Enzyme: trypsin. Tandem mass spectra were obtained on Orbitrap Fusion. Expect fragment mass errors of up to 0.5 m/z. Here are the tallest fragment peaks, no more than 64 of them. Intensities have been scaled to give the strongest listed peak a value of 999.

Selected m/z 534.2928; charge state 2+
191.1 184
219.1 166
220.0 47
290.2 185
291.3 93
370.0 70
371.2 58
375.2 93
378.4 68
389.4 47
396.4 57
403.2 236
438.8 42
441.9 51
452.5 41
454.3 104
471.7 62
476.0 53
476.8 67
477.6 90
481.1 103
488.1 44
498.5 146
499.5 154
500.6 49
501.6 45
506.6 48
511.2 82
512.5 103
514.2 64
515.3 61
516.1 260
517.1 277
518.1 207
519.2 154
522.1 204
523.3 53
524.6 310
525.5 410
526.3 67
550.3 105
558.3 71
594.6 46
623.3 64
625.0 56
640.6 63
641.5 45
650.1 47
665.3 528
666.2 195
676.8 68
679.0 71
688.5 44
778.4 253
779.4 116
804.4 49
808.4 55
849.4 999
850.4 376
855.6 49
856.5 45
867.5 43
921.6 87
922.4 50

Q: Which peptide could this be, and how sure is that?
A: AFALFEELK - 99%

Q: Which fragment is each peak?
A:
a2+	191.1
b2+	219.1
b3+	290.2
a4+	375.2
b4+	403.2
precursor-H2O++	525.5
b5+	550.3
y5+	665.3
y5+ M+1	666.2
y6+	778.4
y6+ M+1	779.4
b7+	808.4
y7+	849.4
y7+ M+1	850.4
b8+	921.6
b8+ M+1	922.4